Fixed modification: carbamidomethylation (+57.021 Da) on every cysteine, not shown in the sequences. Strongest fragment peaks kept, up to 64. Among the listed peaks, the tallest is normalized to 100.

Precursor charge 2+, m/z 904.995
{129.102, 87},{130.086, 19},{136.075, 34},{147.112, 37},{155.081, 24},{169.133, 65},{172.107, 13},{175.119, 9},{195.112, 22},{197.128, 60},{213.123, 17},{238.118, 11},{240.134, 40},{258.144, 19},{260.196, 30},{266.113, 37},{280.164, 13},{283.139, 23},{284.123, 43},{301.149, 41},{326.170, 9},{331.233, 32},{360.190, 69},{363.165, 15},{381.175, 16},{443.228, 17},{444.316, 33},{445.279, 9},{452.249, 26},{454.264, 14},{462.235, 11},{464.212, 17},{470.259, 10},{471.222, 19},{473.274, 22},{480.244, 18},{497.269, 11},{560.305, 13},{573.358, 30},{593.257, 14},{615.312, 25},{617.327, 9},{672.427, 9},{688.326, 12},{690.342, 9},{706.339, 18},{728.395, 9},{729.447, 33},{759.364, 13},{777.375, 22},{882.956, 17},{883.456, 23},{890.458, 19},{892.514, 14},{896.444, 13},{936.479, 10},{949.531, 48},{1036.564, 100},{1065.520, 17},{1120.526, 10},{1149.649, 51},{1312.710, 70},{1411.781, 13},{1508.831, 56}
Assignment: (carb)-KEPVYLSGYGVELAIK
Confidence: 99%
Formula: C84H133N19O25 | Bond coverage: 15 of 15 | Source protein: UDP-glucose:glycoprotein glucosyltransferase 1 (UGGT1, Q9NYU2) | Location: 236-251 | Neutral mass: 1807.975 Da | Order taken from the database: none
Ion assignments:
m/z 1036.564: y10
m/z 129.102: y1-H2O
m/z 1312.710: y12
m/z 360.190: internal-PVY
m/z 169.133: internal-PV-CO
m/z 197.128: internal-PV
m/z 1508.831: y14
m/z 1149.649: y11
m/z 949.531: y9
m/z 284.123: b2-NH3
m/z 301.149: b2
m/z 240.134: internal-LSG-H2O
m/z 147.112: y1
m/z 136.075: Imm-Y
m/z 444.316: y4
m/z 729.447: y7
m/z 331.233: y3
m/z 260.196: y2
m/z 573.358: y5
m/z 283.139: b2-H2O
m/z 473.274: internal-PVYL
m/z 130.086: y1-NH3
m/z 258.144: internal-LSG
m/z 480.244: b4-NH3
m/z 381.175: b3-NH3
m/z 892.514: y8
m/z 172.107: b1
m/z 1411.781: y13
m/z 560.305: internal-PVYLS
m/z 497.269: b4
m/z 1120.526: b10-NH3
m/z 617.327: internal-PVYLSG
m/z 672.427: y6
m/z 326.170: internal-EPV

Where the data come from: Source species: Homo sapiens. Experimental condition: clinical group: histologically normal; time: fetal; material: testis; extract: basic reversed-phase peptide fractionation; method: basic reversed-phase fractionation, LTQ Orbitrap Elite; fraction: 29. Digestion protease: trypsin. Tandem mass spectra were obtained by HCD.